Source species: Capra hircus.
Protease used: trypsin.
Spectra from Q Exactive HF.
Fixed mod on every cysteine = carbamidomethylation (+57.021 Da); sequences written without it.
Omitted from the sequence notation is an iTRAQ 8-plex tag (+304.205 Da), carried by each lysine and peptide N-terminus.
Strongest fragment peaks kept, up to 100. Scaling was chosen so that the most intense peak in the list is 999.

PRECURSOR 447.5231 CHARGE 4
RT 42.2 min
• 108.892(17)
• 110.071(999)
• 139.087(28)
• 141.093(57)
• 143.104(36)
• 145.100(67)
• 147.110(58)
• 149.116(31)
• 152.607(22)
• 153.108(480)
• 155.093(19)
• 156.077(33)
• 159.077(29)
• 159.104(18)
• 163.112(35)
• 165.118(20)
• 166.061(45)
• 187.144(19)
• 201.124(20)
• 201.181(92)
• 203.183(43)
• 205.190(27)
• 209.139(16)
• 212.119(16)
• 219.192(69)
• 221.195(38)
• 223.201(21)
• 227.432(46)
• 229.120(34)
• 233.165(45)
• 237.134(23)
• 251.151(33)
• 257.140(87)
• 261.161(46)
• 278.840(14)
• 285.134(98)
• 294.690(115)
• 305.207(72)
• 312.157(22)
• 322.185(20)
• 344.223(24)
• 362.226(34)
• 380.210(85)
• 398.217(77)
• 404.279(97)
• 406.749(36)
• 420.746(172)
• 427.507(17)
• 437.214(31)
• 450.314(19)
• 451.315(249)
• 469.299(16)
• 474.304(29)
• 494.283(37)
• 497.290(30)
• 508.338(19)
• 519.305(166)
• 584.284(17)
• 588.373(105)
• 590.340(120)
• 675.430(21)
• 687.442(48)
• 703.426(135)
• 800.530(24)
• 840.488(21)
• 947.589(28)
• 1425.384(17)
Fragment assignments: imm H = 110.07; int VH-CO = 209.14; int FL-CO = 233.17; int VH = 237.13; int IH = 251.15; int HF-CO = 257.14; int FL = 261.16; int HF = 285.13; y2(2+) = 294.69; int AIH = 322.19; y3(2+) = 344.22; y6(3+) = 362.23; int IHF = 398.22; b1 = 404.28; b5(2+) = 420.75; int N[Deamidated]AIH = 437.21; y1 = 451.32; y5(2+) = 474.30; b6(2+) = 494.28; b2 = 519.31; y2 = 588.37; b3 = 590.34; a4 = 675.43; y3 = 687.44; b4 = 703.43; y4 = 800.53; b5 = 840.49; y5 = 947.59
Assignment: VN[Deamidated]AIHFLVHK
Probability: 99%
Not ruled out: none close
Modified residues: deamidation on N2
Formula: C70[13C]14H135N21[15N]2O19
Matched intensity: 62%
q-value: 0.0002